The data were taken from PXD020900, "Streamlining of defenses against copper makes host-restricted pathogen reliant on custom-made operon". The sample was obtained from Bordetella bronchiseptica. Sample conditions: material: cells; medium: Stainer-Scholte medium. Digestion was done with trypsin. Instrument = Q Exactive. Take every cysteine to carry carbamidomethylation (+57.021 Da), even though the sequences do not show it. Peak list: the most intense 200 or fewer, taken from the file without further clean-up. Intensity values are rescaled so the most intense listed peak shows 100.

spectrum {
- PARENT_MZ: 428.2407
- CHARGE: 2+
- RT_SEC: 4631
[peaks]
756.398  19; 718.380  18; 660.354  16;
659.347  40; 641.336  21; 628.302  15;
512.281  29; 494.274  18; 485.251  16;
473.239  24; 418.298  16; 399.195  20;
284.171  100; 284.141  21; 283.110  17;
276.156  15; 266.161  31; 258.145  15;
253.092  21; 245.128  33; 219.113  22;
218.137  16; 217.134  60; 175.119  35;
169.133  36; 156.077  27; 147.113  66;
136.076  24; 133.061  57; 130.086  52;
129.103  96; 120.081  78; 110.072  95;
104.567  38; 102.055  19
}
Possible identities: {"VPFLDHK": 0.99}
Elemental formula: C41H62N10O10
Theoretical neutral mass: 854.4650 Da
Cleavages seen: 6 of 6
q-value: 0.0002
Species: Bordetella bronchiseptica
Peak assignments: 147.11 is y1, 284.17 is y2, 399.20 is y3, 512.28 is y4, 659.35 is y5, 756.40 is y6, 129.10 is y1-18, 130.09 is y1-17, 266.16 is y2-18, 494.27 is y4-18, 641.34 is y5-18, 169.13 is a2, 217.13 is int PF-28, 245.13 is int PF, 253.09 is int DH, 473.24 is int PFLD, 110.07 is Imm-H, 120.08 is Imm-F, 218.14 is int PF-28 13C, 660.35 is y5 13C